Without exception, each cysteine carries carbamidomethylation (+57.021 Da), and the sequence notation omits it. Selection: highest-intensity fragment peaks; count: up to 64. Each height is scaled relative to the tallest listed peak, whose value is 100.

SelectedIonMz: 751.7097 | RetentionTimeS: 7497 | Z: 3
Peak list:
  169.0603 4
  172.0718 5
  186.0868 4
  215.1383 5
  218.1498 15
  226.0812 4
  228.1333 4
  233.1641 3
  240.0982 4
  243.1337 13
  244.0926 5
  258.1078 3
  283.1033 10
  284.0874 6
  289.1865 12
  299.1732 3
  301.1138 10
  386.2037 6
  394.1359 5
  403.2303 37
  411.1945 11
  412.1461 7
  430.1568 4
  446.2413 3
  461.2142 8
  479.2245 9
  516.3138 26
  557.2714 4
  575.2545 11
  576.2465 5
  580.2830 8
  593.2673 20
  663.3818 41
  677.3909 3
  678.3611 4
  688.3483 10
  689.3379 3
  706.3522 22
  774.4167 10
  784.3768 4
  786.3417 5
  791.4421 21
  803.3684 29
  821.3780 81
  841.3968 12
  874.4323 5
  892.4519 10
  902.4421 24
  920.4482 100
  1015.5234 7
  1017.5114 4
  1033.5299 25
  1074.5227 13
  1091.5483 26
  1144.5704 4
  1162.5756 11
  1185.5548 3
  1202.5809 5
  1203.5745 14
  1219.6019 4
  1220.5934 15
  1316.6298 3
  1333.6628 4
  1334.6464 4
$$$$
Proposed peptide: [Acetyl]-LGEHNIDVLEGNEQFINAAK
Estimated confidence: 75%
Close rivals: none
Precursor neutral mass: 2252.107 Da
Explained peaks:
172.0718  internal GN
186.0868  internal NA
215.1383  internal LE-CO
218.1498  y2
226.0812  internal NE-H2O
228.1333  internal NI
240.0982  internal EQ-H2O
243.1337  internal LE
244.0926  internal NE
258.1078  internal EQ
283.1033  internal EGN-H2O
289.1865  y3
299.1732  internal INA
301.1138  internal EGN
386.2037  y4-NH3
403.2303  y4
411.1945  b7++
430.1568  internal EGNE
446.2413  internal FINA
461.2142  b4-H2O
479.2245  b4
516.3138  y5
575.2545  b5-H2O
576.2465  b5-NH3
593.2673  b5
663.3818  y6
678.3611  a6
688.3483  b6-H2O
706.3522  b6
774.4167  y7-NH3
791.4421  y7
803.3684  b7-H2O
821.3780  b7
892.4519  a8
902.4421  b8-H2O
920.4482  b8
1015.5234  b9-H2O
1033.5299  b9
1074.5227  y10-NH3
1091.5483  y10
1144.5704  b10-H2O
1162.5756  b10
1203.5745  y11-NH3
1219.6019  b11
1220.5934  y11

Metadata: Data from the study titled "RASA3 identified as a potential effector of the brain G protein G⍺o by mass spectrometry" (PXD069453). The material is from Mus musculus. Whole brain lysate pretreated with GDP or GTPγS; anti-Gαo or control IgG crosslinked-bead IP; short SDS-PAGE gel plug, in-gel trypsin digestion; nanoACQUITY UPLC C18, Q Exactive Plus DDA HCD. Recorded for this sample: material: whole brain lysate immunoprecipitate; treatment: anti-Gαo IP, GDP; dose: 100 µM nucleotide; extract: gel plug in-gel tryptic digest. The peptides result from digestion with trypsin. The data come from Q Exactive Plus.